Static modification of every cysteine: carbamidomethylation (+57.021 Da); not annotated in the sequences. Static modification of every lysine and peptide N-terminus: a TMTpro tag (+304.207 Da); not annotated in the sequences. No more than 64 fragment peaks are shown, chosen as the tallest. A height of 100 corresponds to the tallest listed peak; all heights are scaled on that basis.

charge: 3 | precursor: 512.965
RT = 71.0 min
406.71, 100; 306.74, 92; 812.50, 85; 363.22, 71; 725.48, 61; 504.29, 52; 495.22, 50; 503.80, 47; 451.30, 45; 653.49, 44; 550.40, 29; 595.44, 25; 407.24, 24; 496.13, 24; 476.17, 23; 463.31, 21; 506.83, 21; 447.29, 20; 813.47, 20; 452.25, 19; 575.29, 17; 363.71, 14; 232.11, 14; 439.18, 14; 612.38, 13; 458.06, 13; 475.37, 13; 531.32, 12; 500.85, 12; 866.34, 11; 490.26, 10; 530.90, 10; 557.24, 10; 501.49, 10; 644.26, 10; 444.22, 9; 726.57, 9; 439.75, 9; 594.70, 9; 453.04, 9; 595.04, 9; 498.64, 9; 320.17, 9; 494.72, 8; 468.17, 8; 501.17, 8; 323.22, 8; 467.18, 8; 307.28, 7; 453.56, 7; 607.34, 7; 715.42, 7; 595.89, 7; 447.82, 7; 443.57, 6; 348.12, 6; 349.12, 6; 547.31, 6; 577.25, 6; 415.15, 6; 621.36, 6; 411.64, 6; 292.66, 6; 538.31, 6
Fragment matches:
* 232.11 = y(2)
* 306.74 = b(3)^2
* 363.22 = b(4)^2
* 406.71 = y(8)^2
* 444.22 = y(4)
* 447.29 = b(6)^2 or a(2)
* 463.31 = y(9)^2
* 475.37 = b(2)
* 504.29 = b(7)^2
* 531.32 = y(5)
* 538.31 = b(8)-H2O^2
* 547.31 = b(8)^2
* 612.38 = b(3)
* 644.26 = y(6)
* 653.49 = b(10)^2
* 715.42 = y(7)
* 725.48 = b(4)
* 726.57 = b(4) M+1
* 812.50 = y(8)
* 813.47 = y(8) M+1
Putative peptide: GIHLPALSPDGR
Confidence in the match: 99%
Alternative assignments: none close
Mods: only the fixed ones
Calculated monoisotopic mass: 1535.8745 Da
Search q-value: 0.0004
Protein match: TolB protein (KY5_0227c, A0A291Q171)
Taxon: Streptomyces formicae
Stretches of unproven order: G1-I2, P9-D10, G11-R12

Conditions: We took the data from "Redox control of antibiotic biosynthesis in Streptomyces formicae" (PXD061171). The origin of the sample is Streptomyces formicae. The sample: material: whole-cell biomass; medium: SFM agar; time: 5 days growth. Digest: trypsin. Run on Orbitrap Eclipse, fragmented with CID. Fragment masses are of low resolution, good to about 0.5 m/z.